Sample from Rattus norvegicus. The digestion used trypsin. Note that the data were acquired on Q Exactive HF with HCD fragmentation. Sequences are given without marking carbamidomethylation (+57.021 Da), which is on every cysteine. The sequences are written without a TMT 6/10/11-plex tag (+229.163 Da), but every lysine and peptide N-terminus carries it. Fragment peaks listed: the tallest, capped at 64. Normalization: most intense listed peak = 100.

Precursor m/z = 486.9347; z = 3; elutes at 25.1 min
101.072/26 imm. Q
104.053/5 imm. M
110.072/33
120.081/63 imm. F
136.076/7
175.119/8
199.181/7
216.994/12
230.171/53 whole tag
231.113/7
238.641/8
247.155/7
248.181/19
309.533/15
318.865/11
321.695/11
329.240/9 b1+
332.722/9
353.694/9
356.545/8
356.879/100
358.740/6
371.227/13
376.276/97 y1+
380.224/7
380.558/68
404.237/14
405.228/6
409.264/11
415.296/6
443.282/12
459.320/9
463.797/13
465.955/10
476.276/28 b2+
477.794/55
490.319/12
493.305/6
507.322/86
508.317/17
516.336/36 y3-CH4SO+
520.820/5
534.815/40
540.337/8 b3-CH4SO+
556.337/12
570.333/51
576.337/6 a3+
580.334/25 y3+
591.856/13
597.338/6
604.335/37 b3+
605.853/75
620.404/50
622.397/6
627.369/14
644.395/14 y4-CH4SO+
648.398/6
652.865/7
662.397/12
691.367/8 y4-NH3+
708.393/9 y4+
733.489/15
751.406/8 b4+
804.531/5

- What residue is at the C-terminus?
  Lysine, symbol K.

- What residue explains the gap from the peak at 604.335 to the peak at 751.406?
  Delta = 147.071; match: phenylalanine (F) (residue mass 147.068).

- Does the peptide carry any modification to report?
  Yes. What should be reported: oxidation on M2 and oxidation on M7.

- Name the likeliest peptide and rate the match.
  VM[+15.9949]QFQGM[+15.9949]K
Estimated probability: 99%

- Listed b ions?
  b1, b2, b3 and b4.

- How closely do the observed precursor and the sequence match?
  The mass error is +3.2 ppm, as the calculated m/z is 486.9332.